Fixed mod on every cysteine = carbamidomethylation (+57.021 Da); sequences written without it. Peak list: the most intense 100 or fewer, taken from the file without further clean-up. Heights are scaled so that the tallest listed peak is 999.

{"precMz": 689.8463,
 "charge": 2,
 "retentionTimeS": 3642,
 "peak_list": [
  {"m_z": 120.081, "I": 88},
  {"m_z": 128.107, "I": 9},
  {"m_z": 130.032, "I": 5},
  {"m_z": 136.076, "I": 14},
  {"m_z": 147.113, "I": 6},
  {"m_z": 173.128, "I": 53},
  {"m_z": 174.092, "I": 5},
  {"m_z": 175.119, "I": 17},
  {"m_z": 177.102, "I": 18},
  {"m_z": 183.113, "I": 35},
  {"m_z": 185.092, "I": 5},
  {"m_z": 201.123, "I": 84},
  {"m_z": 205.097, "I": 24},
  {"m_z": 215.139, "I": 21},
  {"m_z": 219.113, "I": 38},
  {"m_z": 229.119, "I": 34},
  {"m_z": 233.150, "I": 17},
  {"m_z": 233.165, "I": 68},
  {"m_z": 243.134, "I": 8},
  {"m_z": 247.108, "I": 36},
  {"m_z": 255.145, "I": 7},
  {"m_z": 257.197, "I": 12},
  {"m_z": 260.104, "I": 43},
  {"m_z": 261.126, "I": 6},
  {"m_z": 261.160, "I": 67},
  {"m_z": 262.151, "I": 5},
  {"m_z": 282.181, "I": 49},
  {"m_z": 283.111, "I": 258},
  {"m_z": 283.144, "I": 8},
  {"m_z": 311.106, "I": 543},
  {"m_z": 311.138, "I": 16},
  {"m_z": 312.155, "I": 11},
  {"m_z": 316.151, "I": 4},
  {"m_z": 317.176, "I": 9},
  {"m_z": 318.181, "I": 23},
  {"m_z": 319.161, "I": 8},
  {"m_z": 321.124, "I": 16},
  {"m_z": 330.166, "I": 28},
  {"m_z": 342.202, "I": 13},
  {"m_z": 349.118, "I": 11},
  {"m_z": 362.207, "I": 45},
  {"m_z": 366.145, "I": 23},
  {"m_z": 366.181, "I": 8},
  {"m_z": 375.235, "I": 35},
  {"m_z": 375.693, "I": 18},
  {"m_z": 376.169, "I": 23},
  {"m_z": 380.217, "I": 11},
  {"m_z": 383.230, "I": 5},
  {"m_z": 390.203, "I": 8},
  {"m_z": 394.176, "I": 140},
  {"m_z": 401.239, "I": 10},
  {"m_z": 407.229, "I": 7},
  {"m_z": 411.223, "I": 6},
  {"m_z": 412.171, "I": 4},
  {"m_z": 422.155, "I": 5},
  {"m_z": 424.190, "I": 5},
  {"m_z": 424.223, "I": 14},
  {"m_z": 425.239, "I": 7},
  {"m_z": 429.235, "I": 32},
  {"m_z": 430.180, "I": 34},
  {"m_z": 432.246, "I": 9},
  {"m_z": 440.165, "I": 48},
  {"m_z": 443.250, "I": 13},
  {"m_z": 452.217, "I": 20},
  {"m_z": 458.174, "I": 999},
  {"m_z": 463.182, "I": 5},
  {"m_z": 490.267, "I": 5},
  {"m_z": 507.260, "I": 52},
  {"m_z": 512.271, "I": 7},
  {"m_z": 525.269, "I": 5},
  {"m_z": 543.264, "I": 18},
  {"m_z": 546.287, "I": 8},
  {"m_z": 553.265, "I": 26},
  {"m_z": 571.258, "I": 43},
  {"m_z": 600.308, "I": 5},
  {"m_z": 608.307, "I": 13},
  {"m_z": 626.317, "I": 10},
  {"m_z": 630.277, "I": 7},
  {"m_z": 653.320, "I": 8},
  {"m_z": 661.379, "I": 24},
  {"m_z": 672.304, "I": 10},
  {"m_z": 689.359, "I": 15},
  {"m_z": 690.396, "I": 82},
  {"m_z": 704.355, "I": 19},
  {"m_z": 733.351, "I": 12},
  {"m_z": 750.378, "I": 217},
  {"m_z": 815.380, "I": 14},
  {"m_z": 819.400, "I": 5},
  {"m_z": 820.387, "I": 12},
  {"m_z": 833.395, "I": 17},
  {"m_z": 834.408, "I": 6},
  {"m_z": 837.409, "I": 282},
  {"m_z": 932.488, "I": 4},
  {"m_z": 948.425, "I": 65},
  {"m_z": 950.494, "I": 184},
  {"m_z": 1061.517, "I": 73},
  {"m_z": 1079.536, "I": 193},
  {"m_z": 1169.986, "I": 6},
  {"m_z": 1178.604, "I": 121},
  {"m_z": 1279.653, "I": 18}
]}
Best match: GFLLDESANIGDK, 0.90
Molecular formula: C60H95N15O22 | Calculated monoisotopic mass: 1377.6776 Da | Precursor error: +0.3 ppm | Explained intensity: 7% | Precursor neutral mass: 1377.678 Da
Peak identities:
  147.11 y1
  319.16 y3
  432.25 y4
  704.36 y7
  948.43 y9
  1061.52 y10
  205.10 b2
  318.18 b3
  546.29 b5
  833.40 b8
  177.10 a2
  120.08 imm(F)

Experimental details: Enzyme: trypsin. Data were collected on Orbitrap Exploris 480.